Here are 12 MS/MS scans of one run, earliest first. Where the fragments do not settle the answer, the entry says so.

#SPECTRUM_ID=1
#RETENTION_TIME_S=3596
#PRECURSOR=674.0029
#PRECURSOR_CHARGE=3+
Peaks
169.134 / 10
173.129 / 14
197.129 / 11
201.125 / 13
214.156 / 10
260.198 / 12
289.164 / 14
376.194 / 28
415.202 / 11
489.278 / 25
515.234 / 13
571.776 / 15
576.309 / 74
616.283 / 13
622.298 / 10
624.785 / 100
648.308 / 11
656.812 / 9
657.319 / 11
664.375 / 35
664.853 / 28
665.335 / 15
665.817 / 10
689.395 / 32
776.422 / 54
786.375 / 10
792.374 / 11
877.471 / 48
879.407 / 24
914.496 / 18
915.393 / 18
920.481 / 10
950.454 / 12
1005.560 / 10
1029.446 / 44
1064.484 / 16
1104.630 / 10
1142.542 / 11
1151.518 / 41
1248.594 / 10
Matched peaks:
173.129: internal SL-CO
201.125: internal SL
289.164: y3
376.194: y4
489.278: y5
515.234: b9²⁺
571.776: b10²⁺
576.309: y6
622.298: b11²⁺
656.812: b12-H2O²⁺
657.319: b6
665.817: b12²⁺
689.395: y7
776.422: y8
786.375: b7
877.471: y9
915.393: b8
1029.446: b9
1142.542: b10
Peptide: KPTENSEENLTSLSLSGGR via the M+1 peak (firm, 99%)

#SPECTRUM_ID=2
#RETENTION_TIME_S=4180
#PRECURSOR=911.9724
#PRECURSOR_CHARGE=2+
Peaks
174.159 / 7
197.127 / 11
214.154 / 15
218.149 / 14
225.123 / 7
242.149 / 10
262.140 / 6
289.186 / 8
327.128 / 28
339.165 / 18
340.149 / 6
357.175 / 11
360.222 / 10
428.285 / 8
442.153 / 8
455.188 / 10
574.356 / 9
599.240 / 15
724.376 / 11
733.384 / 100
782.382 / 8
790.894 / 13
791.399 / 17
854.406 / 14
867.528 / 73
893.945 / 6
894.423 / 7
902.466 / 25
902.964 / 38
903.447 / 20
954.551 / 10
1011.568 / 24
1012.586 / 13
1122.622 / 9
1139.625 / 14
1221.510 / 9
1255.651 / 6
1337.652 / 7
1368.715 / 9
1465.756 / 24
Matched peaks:
197.127: internal PV
214.154: a2
218.149: y2
225.123: b2-NH3
242.149: b2
289.186: y3
327.128: internal DPGG
339.165: b3-H2O
340.149: b3-NH3
357.175: b3
360.222: y4
455.188: internal PGGDQ
574.356: y6
724.376: y16-H2O²⁺
733.384: y16²⁺
782.382: y17-NH3²⁺
790.894: y17²⁺
791.399: y17²⁺+i
867.528: y9
902.466: precursor-H2O²⁺
902.964: precursor-NH3²⁺
954.551: y10
1011.568: y11
1122.622: y12-NH3
1139.625: y12
1368.715: y15
1465.756: y16
Peptide: QLDPGGDQGSPPVTLAAAK via the M+1 peak (firm, 99%)

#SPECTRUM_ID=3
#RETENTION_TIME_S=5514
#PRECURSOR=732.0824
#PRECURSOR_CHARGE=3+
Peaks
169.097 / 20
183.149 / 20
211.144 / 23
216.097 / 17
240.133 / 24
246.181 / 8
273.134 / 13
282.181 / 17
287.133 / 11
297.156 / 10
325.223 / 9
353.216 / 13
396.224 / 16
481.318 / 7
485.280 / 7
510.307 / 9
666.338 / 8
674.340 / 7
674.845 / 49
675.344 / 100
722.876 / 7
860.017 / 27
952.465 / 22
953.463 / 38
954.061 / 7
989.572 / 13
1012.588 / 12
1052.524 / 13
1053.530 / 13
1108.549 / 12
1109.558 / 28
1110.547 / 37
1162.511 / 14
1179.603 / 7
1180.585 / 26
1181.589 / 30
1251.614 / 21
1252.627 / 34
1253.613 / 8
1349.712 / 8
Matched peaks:
216.097: b2
287.133: b3
485.280: y4
860.017: y16²⁺
954.061: y18²⁺
989.572: y19²⁺
1012.588: y9
Peptide: SQASTPPLSLAKPAVFIPVNR via the M+1 peak (good, 85%)

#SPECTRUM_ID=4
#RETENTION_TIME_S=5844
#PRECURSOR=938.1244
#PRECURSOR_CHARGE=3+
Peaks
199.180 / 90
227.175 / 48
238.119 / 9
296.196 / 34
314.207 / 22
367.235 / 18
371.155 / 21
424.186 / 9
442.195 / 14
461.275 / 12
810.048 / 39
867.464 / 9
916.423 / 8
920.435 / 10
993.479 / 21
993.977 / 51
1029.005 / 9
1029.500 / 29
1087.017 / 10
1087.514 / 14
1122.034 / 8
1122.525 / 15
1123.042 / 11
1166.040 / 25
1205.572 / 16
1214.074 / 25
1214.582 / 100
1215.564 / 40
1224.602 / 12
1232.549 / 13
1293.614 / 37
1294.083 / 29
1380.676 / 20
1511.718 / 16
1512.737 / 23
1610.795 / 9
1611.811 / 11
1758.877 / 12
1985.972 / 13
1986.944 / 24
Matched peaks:
199.180: a2
227.175: b2
296.196: b3-H2O
314.207: b3
1205.572: y20²⁺
1985.972: b17
Peptide: LLSSEMSSLITM[Oxidation]QFTWNAPRPC[Carbamidomethyl]PK via the M+2 peak (speculative, 30%) or LLSSEM[Oxidation]SSLITMQFTWNAPRPC[Carbamidomethyl]PK via the M+2 peak (speculative, 20%)

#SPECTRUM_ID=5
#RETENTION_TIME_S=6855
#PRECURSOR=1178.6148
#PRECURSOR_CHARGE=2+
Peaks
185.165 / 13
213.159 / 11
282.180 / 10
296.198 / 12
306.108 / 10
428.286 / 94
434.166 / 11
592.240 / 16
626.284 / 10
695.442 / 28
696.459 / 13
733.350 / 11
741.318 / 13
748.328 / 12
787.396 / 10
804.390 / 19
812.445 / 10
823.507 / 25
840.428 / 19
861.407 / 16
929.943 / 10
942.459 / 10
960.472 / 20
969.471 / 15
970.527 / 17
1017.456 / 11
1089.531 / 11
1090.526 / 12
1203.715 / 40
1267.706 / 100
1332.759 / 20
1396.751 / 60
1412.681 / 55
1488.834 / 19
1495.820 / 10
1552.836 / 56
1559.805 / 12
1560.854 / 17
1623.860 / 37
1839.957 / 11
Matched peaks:
185.165: a2
213.159: b2
282.180: b3-H2O
306.108: internal SW[Dioxidation]
428.286: y4
434.166: internal W[Dioxidation]SQ
695.442: y7
733.350: b6
804.390: b7
812.445: y17²⁺
823.507: y9
861.407: b8
942.459: b9-H2O
960.472: b9
970.527: y10
1089.531: b10
1090.526: b10+i
1203.715: y13-CH4SO
1267.706: y13
1396.751: y14
1488.834: y16-CH4SO
1495.820: y15
1552.836: y16
1623.860: y17
Peptide: IVSW[Dioxidation]SQAGVEPSIM[Oxidation]GAGPIPAIK (tentative, 40%)

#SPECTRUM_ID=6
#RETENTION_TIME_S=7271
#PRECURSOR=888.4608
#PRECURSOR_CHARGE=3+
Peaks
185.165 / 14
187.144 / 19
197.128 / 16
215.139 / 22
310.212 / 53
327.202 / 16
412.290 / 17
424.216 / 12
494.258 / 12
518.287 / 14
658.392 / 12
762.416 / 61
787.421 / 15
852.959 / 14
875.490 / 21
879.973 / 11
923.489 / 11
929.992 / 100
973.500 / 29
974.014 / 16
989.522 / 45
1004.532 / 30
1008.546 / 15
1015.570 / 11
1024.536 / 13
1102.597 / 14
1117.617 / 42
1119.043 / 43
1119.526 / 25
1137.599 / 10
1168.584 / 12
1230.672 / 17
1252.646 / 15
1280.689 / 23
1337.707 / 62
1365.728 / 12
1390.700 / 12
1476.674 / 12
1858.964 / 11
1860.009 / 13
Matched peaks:
187.144: a2
197.128: b2-H2O
215.139: b2
310.212: b3-H2O
494.258: internal PGPLE
852.959: y15²⁺
923.489: y8
929.992: y17²⁺
973.500: y18²⁺
1024.536: y9
1119.043: y21²⁺
1137.599: y10
1168.584: y22²⁺
1252.646: y11
1365.728: y12
1858.964: y17
Peptide: LTLVCSTSPGPLELDLTGDLESFKK (good, 90%)

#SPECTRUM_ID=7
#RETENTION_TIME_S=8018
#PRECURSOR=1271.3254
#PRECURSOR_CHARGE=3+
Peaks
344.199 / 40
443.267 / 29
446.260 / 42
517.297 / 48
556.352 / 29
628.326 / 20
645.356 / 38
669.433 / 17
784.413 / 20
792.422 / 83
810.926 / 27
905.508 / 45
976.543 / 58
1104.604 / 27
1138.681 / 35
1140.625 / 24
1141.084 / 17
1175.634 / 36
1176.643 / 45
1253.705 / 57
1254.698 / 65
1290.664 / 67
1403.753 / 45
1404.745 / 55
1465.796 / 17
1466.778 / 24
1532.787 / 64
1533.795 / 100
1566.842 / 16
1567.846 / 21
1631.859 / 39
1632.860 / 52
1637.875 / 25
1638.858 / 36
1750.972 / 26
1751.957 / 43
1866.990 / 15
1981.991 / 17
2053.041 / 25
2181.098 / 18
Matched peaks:
344.199: b3
443.267: b4
446.260: y4
517.297: y5
556.352: b5
628.326: y6-NH3
645.356: y6
669.433: b6
792.422: y7
810.926: b15-NH3²⁺
905.508: y8
976.543: y9
1104.604: y10
1138.681: b10
1175.634: y11
1176.643: y11+i
1253.705: b11
1254.698: b11+i
1290.664: y12
1403.753: y13
1404.745: y13+i
1465.796: b13
1532.787: y14
1533.795: y14+i
1566.842: b14
1567.846: b14+i
1631.859: y15
1632.860: y15+i
1637.875: b15
Peptide: MLVVLLQANRDPDTAIDDAQVELDAQALFQAGELK via the M+1 peak (fair, 65%) or MLVVLLQAN[Deamidated]RDPDTAIDDAQVELDAQALFQAGELK (speculative, 10%) or MLVVLLQ[Deamidated]ANRDPDTAIDDAQVELDAQALFQAGELK (speculative, 5%) or MLVVLLQANR[Deamidated]DPDTAIDDAQVELDAQALFQAGELK (speculative, 5%)

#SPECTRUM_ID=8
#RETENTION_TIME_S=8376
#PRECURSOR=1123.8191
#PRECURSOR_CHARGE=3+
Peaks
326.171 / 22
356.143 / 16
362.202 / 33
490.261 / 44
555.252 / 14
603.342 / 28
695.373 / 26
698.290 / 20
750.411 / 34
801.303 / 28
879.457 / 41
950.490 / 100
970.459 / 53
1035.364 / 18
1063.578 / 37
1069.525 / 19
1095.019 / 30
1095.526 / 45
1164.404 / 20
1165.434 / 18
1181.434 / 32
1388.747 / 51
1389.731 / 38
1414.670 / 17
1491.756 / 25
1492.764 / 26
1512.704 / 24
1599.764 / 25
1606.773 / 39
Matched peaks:
326.171: internal PDL
356.143: internal EPE
362.202: y3
490.261: y4
603.342: y5
750.411: y6
879.457: y7
950.490: y8
1035.364: b9-NH3
1063.578: y9
1095.019: y19²⁺
1095.526: y19²⁺+i
1164.404: b10-NH3
1181.434: b10
1388.747: y12
1491.756: y13
1492.764: y13+i
1606.773: y14
Peptide: GFSDEDNTWEPEENLDCPDLIAEFLQSQK (good, 90%)

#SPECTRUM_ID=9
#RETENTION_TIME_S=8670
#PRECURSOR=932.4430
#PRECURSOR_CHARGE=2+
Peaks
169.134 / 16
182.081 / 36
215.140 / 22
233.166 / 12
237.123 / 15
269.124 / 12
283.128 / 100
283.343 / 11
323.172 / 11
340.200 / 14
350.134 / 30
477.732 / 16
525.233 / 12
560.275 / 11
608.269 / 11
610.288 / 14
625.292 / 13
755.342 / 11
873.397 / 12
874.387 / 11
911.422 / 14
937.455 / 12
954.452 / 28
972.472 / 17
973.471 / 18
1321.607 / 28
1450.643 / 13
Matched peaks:
182.081: y1
215.140: internal LT
269.124: b3
283.128: y2
350.134: internal FSD
608.269: b7-NH3
625.292: b7
972.472: b10
973.471: y8-H2O
1321.607: b13
Peptide: NGPVEGAFTVFSDFLTY (good, 90%)

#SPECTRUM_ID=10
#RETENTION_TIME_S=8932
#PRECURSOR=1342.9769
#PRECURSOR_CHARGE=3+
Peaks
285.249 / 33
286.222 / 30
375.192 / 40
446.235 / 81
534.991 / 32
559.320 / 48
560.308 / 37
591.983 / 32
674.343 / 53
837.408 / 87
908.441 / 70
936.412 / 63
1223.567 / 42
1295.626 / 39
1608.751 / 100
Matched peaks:
375.192: y3
446.235: y4
559.320: y5
674.343: y6
837.408: y7
908.441: y8
936.412: b9
1223.567: y11
1608.751: y15
Peptide: SFIMAADEALESELGLGELAGLTVANEADSLAYDIANNK via the M+1 peak (tentative, 55%)

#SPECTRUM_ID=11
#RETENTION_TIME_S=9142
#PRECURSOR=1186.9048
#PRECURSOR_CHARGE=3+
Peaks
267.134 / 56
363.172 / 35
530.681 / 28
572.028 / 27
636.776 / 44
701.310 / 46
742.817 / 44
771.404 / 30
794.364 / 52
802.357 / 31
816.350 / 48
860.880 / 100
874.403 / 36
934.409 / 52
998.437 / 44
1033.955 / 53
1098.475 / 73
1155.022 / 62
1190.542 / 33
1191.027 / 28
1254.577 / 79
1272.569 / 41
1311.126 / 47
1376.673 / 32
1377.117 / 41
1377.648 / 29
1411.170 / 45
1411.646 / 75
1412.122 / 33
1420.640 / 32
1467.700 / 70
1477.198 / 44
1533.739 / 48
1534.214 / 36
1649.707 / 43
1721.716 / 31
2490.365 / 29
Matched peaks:
267.134: y2
363.172: y3-H2O
636.776: b11²⁺
701.310: b12²⁺
742.817: b13-H2O²⁺
816.350: b14-H2O²⁺
860.880: b15²⁺
934.409: b16²⁺
998.437: b17²⁺
1033.955: b18²⁺
1098.475: b19²⁺
1155.022: b20²⁺
1190.542: b21²⁺
1254.577: b22²⁺
1272.569: b11
1311.126: b23²⁺
1411.170: b25-H2O²⁺
1411.646: b25-NH3²⁺
1467.700: b26-H2O²⁺
1649.707: b14
Peptide: PEEVHHGEEEVETFAFQAEIAQLMSLIINTF (good, 90%)

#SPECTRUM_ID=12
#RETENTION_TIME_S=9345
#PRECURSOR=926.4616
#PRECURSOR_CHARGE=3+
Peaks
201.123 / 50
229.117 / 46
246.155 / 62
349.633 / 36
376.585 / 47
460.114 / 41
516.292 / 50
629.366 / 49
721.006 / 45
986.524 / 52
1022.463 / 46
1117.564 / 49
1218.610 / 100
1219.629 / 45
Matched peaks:
201.123: a2
229.117: b2
246.155: y2
516.292: y5
629.366: y6
986.524: y9
1117.564: y10
1218.610: y11
Peptide: DLEEGLEMGSSALLLTMEDLLQAAAR via the M+1 peak (good, 90%)

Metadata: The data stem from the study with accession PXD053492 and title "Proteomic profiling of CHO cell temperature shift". organism=Cricetulus griseus. Experimental condition: strain: CHO-K1 (monoclonal antibody producing); material: cells; medium: SFM-II; treatment: 37 °C (no shift). The enzyme used for digestion was trypsin. Setup: Orbitrap Eclipse, HCD.